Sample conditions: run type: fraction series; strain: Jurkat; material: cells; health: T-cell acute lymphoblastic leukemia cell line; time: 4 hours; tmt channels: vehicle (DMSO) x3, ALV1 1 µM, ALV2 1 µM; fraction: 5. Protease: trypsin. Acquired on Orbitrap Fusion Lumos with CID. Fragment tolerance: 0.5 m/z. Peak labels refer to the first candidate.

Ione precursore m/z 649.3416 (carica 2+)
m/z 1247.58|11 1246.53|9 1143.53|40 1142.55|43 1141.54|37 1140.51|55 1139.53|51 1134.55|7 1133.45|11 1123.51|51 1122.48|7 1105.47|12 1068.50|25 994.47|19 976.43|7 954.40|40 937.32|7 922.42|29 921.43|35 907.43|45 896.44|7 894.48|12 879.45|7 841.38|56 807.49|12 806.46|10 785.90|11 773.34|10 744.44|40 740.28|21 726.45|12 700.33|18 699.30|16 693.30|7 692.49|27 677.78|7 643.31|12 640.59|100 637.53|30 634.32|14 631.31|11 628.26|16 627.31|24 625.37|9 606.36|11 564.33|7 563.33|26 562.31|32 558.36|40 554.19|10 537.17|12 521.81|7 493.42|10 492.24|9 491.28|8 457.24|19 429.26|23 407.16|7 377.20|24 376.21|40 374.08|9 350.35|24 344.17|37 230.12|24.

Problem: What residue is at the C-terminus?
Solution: Arginine (R).

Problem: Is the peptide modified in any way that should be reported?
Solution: Yes. Mods: a TMT 6/10/11-plex tag on the N-terminus.

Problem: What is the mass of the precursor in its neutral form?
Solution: 1296.669 Da, where the mass equals 2 times (m/z − 1.00728).

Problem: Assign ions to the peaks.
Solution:
| m/z | ion |
|---|---|
| 344.17 | b1 |
| 374.08 | y3-17 |
| 429.26 | a2 |
| 457.24 | b2 |
| 537.17 | y4-17 |
| 554.19 | y4 |
| 558.36 | b3 |
| 640.59 | p-18^2+ |
| 726.45 | b4-18 |
| 740.28 | y5 |
| 744.44 | b4 |
| 841.38 | y6 |
| 879.45 | a5 |
| 907.43 | b5 |
| 937.32 | y7-17 |
| 954.40 | y7 |
| 976.43 | b6-18 |
| 994.47 | b6 |
| 1105.47 | b7-18 |
| 1123.51 | b7 |

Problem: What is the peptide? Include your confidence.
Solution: [+229.1629]-NITWYSER
Reliability: confident

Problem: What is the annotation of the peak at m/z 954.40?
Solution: What appears at m/z 954.40 is y7, namely the last 7 residues (ITWYSER), charge 1+.